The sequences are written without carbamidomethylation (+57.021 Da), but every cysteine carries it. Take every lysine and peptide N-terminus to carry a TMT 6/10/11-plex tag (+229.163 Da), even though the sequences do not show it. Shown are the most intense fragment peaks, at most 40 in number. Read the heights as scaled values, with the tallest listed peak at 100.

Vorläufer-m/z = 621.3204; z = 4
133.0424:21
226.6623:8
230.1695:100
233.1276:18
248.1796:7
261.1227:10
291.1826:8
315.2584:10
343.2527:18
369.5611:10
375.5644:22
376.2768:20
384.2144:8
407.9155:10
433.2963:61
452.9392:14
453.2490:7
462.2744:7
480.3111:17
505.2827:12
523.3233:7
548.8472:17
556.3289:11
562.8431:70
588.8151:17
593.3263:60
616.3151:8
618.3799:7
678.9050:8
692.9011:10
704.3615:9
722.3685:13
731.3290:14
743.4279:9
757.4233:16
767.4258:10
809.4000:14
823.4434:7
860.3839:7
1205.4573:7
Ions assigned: immonium C(cam) at 133.0424 | intact tag at 230.1695 | int. PY-CO at 233.1276 | int. PY at 261.1227 | b3++ at 291.1826 | a1 at 315.2584 | b1 at 343.2527 | b6+++ at 375.5644 | y1 at 376.2768 | b5++ at 384.2144 | b7+++ at 407.9155 | y2 at 433.2963 | b8+++ at 462.2744 | b2 at 480.3111 | b9+++ at 505.2827 | b6++ at 562.8431 | y3 at 593.3263 | int. KPY at 618.3799 | b8++ at 692.9011 | y4-H2O at 704.3615 | y4 at 722.3685 | b9++ at 757.4233 | b5 at 767.4258 | y5 at 809.4000
Top hit: IHTGEKPYECSECGK - 70%; LHTGEKPYECSECGK - 30%
Measured neutral mass: 2481.252 Da

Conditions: The sample under study is from Homo sapiens. Sample details: strain: SaOS-2; material: osteosarcoma cells; tmt mix: MST4 overexpression and empty vector control, three replicates each. Digested with trypsin. Note that the data were acquired on Orbitrap Fusion with HCD fragmentation.